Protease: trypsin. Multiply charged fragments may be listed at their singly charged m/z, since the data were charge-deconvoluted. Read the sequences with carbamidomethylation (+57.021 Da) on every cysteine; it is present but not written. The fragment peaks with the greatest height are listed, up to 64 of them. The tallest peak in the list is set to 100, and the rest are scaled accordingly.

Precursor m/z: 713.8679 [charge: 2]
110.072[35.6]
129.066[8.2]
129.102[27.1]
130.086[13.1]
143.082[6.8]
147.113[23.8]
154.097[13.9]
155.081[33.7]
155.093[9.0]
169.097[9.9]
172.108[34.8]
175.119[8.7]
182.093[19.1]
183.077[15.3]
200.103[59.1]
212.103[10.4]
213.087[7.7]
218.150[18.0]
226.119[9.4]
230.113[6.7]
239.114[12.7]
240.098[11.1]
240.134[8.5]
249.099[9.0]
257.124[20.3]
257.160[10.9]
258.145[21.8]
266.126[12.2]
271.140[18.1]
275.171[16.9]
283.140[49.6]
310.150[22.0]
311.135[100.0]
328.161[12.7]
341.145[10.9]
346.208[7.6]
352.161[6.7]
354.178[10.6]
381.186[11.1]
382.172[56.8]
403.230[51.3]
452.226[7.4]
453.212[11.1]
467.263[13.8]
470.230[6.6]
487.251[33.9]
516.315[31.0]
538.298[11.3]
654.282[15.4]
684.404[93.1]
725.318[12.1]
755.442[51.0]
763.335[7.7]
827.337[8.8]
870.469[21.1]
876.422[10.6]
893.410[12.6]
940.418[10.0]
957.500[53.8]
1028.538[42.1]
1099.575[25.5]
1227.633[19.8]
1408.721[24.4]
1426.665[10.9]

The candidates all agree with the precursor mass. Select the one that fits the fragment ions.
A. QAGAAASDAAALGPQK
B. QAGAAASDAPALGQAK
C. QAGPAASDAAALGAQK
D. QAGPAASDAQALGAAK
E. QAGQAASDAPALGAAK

Candidate B, QAGAAASDAPALGQAK.

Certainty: 99%
Fragment matches: 129.066 [int. AG]; 129.102 [y(1)-18]; 130.086 [y(1)-17]; 143.082 [int. AA]; 147.113 [y(1)]; 169.097 [int. AP]; 172.108 [a(2)]; 182.093 [b(2)-18]; 183.077 [b(2)-17]; 200.103 [b(2)]; 212.103 [int. AAS-18]; 218.150 [y(2)]; 230.113 [int. AAS]; 239.114 [b(3)-18]; 240.098 [b(3)-17]; 240.134 [int. APA]; 257.124 [b(3)]; 271.140 [int. AGAA]; 310.150 [b(4)-18]; 311.135 [b(4)-17]; 328.161 [b(4)]; 346.208 [y(3)]; 381.186 [b(5)-18]; 382.172 [b(5)-17]; 403.230 [y(4)]; 452.226 [b(6)-18]; 453.212 [b(6)-17]; 467.263 [int. PALGQ]; 516.315 [y(5)]; 538.298 [int. PALGQA]; 654.282 [b(8)-18]; 684.404 [y(7)]; 725.318 [b(9)-18]; 755.442 [y(8)]; 870.469 [y(9)]; 893.410 [b(11)-18]; 957.500 [y(10)]; 1028.538 [y(11)]; 1099.575 [y(12)]; 1227.633 [y(14)]